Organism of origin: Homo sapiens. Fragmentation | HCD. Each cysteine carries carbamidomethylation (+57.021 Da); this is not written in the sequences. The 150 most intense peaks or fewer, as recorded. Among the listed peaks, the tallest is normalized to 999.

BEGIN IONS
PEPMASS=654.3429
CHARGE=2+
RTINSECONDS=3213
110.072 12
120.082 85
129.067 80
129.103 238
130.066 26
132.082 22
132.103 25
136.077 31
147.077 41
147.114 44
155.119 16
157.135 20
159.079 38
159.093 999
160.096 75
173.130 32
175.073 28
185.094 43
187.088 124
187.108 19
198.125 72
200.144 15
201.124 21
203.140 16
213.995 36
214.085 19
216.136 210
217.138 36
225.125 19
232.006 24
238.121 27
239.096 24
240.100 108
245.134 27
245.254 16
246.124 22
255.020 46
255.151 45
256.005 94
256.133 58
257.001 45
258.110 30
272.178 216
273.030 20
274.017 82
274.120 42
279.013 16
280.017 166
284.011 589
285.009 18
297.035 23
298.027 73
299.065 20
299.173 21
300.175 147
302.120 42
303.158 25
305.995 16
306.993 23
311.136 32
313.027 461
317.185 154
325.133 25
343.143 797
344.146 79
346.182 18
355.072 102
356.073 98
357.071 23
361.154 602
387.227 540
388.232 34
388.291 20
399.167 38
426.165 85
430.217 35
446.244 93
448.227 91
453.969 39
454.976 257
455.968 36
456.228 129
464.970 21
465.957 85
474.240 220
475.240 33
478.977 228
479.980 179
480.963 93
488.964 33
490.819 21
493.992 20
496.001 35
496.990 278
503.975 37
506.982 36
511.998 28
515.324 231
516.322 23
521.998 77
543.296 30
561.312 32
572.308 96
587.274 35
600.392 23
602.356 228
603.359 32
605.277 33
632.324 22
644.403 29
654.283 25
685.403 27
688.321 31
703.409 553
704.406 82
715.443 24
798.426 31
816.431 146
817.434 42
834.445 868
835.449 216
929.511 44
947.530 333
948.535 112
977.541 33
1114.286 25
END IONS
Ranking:
1) SSWLMTSKPSAL [99%]
Molecular formula: C58H94N14O18S
Monoisotopic mass: 1306.6591 Da
Error: +9.3 ppm
Intensity explained: 60%
Organism: Homo sapiens
Order taken from the database: P9-S10
Identified fragments: 132.10: y1 | 147.08: a2 | 159.08: int SA | 159.09: imm W | 160.10: imm W iso1 | 175.07: b2 | 185.09: int PS | 198.13: int SK-H2O | 203.14: y2 | 216.14: int SK | 217.14: int LM-CO | 238.12: int PSA-H2O | 245.13: int LM | 246.12: int SW-CO | 256.13: int PSA | 272.18: int WL-CO | 274.12: int SW | 299.17: int TSK-H2O | 300.18: int WL | 317.19: int TSK | 343.14: b3-H2O | 344.15: b3-H2O iso1 | 346.18: int LMT | 361.15: b3 | 387.23: y4 | 388.23: y4 iso1 | 446.24: a4 | 448.23: int MTSK | 456.23: b4-H2O | 474.24: b4 | 475.24: b4 iso1 | 515.32: y5 | 516.32: y5 iso1 | 587.27: b5-H2O | 602.36: y6 | 603.36: y6 iso1 | 605.28: b5 | 688.32: b6-H2O | 703.41: y7 | 704.41: y7 iso1 | 816.43: y8-H2O | 817.43: y8-H2O iso1 | 834.45: y8 | 835.45: y8 iso1 | 929.51: y9-H2O | 947.53: y9 | 948.54: y9 iso1